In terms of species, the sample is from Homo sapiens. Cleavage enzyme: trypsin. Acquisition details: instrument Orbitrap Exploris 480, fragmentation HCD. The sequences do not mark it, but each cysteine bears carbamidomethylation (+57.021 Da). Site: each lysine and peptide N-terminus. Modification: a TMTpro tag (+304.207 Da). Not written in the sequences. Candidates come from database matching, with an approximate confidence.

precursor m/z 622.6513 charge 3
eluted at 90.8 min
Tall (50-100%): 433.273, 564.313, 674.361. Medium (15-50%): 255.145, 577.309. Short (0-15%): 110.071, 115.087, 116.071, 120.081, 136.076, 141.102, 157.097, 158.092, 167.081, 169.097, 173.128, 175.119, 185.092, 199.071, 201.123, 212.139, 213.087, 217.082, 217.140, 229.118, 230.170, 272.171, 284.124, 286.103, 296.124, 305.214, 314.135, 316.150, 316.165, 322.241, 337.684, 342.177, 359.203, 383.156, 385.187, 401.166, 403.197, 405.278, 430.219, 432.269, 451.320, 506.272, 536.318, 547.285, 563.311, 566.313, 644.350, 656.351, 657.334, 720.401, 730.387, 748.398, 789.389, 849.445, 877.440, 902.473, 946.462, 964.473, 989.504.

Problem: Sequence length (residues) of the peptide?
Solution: 14 residues in total.

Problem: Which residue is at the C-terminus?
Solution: The residue is arginine (R).

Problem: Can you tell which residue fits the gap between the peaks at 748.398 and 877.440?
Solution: Taking the difference yields 129.042, in agreement with glutamate (E), residue mass 129.043.

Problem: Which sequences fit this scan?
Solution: {"QMPSESLDPAFSPR": "very high"}

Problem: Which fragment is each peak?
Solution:
mz,ion
120.08,imm F
141.10,internal PA-CO
157.10,internal PS-CO
158.09,y1-NH3+
167.08,internal PS-H2O
169.10,internal PA
173.13,internal SL-CO
175.12,y1+
185.09,internal PS
199.07,internal SE-H2O
201.12,internal SL
213.09,internal DP
217.08,internal SE
229.12,internal LD
255.15,y2-NH3+
272.17,y2+
284.12,internal DPA
296.12,internal PSE-H2O
305.21,tag ion
314.14,internal PSE
316.15,internal SLD
316.17,internal PAF
337.68,y6++
342.18,y3-NH3+
359.20,y3+
401.17,internal PSES
403.20,internal PAFS
405.28,a1+
433.27,b1+
506.27,y4+
536.32,a2+
547.29,b2-NH3+
564.31,b2+
577.31,y5+
656.35,y6-H2O+
657.33,y6-NH3+
674.36,y6+
720.40,a4+
730.39,b4-H2O+
748.40,b4+
789.39,y7+
849.45,a5+
877.44,b5+
902.47,y8+
946.46,b6-H2O+
964.47,b6+
989.50,y9+

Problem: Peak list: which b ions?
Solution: b1, b2, b4, b5 and b6.